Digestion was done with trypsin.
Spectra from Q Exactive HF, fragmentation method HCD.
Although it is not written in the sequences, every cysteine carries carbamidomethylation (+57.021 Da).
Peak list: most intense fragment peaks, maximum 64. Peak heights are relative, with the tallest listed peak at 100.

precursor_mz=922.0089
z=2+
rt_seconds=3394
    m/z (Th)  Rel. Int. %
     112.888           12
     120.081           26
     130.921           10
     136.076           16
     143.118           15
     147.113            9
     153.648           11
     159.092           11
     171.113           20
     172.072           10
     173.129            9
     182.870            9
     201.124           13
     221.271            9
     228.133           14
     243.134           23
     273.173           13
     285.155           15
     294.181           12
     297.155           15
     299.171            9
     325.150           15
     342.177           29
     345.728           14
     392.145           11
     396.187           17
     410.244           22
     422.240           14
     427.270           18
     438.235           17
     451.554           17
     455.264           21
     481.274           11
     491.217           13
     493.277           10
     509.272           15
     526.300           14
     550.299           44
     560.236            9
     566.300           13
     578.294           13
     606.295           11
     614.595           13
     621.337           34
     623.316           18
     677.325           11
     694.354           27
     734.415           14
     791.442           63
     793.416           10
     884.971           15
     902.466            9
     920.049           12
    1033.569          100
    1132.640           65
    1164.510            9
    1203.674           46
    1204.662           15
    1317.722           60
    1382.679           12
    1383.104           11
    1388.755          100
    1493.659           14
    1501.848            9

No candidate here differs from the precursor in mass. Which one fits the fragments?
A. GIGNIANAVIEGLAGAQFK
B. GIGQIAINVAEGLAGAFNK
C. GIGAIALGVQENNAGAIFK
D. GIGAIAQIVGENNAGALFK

The answer is A. In terms of matched b and y ions, the counts are 19 for A, 3 for B, 5 for C and 5 for D.

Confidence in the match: 99%
Peak identities: {"Imm-F": 120.081, "a2": 143.118, "y1": 147.113, "b2": 171.113, "internal GN": 172.072, "b3": 228.133, "internal IE": 243.134, "internal IGN": 285.155, "y2": 294.181, "internal NIA": 299.171, "b4-NH3": 325.150, "b4": 342.177, "y3": 422.240, "a5": 427.270, "b5-NH3": 438.235, "b5": 455.264, "y4": 493.277, "b6-NH3": 509.272, "b6": 526.300, "y5": 550.299, "y6": 621.337, "b7-NH3": 623.316, "b8-NH3": 694.354, "y7": 734.415, "y8": 791.442, "b9-NH3": 793.416, "y9-H2O": 902.466, "y10": 1033.569, "y11": 1132.640, "y12": 1203.674, "b13-H2O": 1204.662, "y13": 1317.722, "y14": 1388.755, "y15": 1501.848}